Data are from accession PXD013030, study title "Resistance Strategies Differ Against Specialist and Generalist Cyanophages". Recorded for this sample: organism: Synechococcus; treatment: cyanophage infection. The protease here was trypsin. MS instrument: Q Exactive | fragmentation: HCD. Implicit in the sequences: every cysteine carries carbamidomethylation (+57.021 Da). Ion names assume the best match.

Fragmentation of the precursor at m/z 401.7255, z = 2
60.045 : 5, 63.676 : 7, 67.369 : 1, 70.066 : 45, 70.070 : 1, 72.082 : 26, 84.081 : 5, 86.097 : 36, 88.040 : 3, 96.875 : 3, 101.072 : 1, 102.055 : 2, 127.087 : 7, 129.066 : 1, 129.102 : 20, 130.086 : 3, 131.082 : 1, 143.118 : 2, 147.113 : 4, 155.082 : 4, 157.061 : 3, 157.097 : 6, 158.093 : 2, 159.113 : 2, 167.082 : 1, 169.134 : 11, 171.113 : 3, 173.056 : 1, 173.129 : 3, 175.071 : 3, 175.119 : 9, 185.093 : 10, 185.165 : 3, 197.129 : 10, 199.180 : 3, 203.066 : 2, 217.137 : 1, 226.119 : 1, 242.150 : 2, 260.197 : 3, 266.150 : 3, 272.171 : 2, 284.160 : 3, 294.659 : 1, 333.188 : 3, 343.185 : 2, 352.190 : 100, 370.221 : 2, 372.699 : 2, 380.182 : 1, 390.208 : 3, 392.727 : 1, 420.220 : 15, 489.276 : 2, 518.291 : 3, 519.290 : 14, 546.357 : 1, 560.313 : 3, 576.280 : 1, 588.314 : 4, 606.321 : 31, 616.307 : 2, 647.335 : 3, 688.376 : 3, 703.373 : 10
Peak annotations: 175.119 y1; 333.188 y3; 420.220 y4; 519.290 y5; 606.321 y6; 703.373 y7; 352.190 y7 2+; 197.129 b2; 284.160 b3; 158.093 y1-NH3; 588.314 y6-H2O; 294.659 y6-H2O 2+; 343.185 y7-H2O 2+; 266.150 b3-H2O; 169.134 a2; 157.097 PS-CO internal; 167.082 PS-H2O internal; 185.093 PS internal; 60.045 immonium S; 70.066 immonium P; 72.082 immonium V
Interpretation: VPSVSGTR
Chance of being right: 99%
Calculated mass: 801.4345 Da | Mass error: +2.5 ppm | Bonds covered: 6 of 7 | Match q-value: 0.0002 | Measured neutral mass: 801.436 Da | Order not fixed by the main ion series: G6-T7